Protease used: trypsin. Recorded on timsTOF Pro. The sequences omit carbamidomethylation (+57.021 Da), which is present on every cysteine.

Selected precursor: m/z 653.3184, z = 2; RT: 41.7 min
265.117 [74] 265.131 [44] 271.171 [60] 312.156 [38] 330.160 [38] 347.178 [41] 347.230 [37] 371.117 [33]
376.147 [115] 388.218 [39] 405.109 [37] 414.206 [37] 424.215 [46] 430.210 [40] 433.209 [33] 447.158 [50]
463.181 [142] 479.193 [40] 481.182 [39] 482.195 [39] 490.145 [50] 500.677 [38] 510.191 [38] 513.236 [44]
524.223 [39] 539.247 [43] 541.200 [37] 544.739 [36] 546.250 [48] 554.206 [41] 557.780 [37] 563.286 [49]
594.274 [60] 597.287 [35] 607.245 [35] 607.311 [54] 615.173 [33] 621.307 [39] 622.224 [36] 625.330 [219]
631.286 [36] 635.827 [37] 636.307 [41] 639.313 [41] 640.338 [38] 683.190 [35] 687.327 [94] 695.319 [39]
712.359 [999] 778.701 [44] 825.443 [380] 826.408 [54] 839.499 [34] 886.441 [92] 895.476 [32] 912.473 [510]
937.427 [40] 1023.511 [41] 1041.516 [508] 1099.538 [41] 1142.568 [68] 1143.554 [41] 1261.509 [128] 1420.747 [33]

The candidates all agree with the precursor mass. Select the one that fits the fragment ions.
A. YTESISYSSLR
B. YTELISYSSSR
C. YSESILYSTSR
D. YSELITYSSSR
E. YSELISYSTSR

Choose A, YTESISYSSLR.

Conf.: confident, 99%
Fragment assignments:
625.330	y5
712.359	y6
825.443	y7
912.473	y8
1041.516	y9
1142.568	y10
265.117	b2
594.274	b5
607.311	y5-H2O
1023.511	y9-H2O
376.147	b3-H2O
463.181	b4-H2O